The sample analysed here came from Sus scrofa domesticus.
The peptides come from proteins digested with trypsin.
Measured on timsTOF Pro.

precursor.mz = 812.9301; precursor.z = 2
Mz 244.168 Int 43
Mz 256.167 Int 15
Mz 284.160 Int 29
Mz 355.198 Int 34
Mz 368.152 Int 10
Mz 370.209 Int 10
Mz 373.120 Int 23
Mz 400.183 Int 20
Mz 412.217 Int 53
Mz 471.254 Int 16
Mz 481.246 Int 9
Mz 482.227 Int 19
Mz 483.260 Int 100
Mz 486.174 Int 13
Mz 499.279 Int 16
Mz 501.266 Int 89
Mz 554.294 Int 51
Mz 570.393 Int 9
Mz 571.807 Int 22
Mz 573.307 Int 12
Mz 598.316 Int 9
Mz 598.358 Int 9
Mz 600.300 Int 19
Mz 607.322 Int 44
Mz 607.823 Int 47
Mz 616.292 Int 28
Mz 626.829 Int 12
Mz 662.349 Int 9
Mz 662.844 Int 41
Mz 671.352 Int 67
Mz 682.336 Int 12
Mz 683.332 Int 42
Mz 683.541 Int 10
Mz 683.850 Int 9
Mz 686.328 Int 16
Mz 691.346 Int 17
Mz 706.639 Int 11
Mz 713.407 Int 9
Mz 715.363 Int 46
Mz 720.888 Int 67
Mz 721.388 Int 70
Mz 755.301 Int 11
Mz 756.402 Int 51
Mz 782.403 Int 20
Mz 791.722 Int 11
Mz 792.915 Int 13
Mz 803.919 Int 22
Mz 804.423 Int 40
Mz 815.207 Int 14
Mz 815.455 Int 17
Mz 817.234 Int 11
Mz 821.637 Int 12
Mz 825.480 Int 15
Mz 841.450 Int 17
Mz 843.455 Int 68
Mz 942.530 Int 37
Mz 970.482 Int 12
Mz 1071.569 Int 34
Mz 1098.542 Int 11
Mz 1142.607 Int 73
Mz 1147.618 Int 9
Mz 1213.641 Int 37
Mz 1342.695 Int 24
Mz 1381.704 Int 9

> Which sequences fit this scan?
(ac)-AAVQAAEVKVDGAEPK 99%

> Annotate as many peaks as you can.
244.168 y2; 256.167 a3; 284.160 b3; 355.198 y3-H2O; 370.209 AVQA internal; 400.183 QAAE internal; 412.217 b4; 483.260 b5; 501.266 y5; 554.294 b6; 571.807 y11++; 598.316 y12-H2O++; 607.322 y12++; 607.823 y12++ iso1; 616.292 y6; 626.829 b13++; 662.349 y13-H2O++; 662.844 y13-NH3++; 671.352 y13++; 682.336 b14-H2O++; 683.332 b7; 691.346 b14++; 715.363 y7; 720.888 y14++; 721.388 y14++ iso1; 756.402 y15++; 782.403 b8; 803.919 prec-H2O++; 804.423 prec-NH3++; 843.455 y8; 942.530 y9; 1071.569 y10; 1142.607 y11; 1213.641 y12; 1381.704 b14